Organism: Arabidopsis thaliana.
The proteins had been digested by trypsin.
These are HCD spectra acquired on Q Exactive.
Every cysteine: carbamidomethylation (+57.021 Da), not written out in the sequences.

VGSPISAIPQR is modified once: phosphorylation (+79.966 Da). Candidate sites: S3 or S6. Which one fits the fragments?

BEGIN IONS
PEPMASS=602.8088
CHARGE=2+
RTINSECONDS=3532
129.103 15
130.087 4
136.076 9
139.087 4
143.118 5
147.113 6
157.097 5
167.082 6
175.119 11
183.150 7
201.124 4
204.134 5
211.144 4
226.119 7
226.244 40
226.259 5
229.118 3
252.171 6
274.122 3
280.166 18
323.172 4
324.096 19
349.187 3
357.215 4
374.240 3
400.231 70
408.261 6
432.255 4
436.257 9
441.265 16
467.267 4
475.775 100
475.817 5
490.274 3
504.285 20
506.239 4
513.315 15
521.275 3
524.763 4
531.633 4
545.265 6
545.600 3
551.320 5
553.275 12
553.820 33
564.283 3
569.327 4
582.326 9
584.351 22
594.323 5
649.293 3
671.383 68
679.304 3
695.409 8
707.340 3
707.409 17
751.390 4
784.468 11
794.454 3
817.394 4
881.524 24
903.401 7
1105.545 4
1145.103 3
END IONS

The evidence from b(3) at 324.096, y(6) at 671.383 and y(8) at 881.524 fits S3 and not S6. site: S3 | peptide: VGS(ph)PISAIPQR.

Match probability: 0.99
Interpreted peaks:
mz,ion
175.119,y(1) +R
400.231,y(3) +PQ
513.315,y(4) +I
584.351,y(5) +A
671.383,y(6) +S
784.468,y(7) +I
881.524,y(8) +P
441.265,y(8)^2+
524.763,y(9)^2+ +S(ph)
1105.545,y(10) +G
553.275,y(10)^2+
157.097,b(2) +VG
324.096,b(3) +S(ph)
432.255,y(8)-H2O^2+
475.775,y(9)-H3PO4^2+
504.285,y(10)-H3PO4^2+
139.087,b(2)-H2O
226.119,b(3)-H3PO4
323.172,b(4)-H3PO4
436.257,b(5)-H3PO4
594.323,b(7)-H3PO4
707.409,b(8)-H3PO4
129.103,a(2)
553.820,prec-H3PO4^2+
183.150,int PI-CO
201.124,int IS
211.144,int PI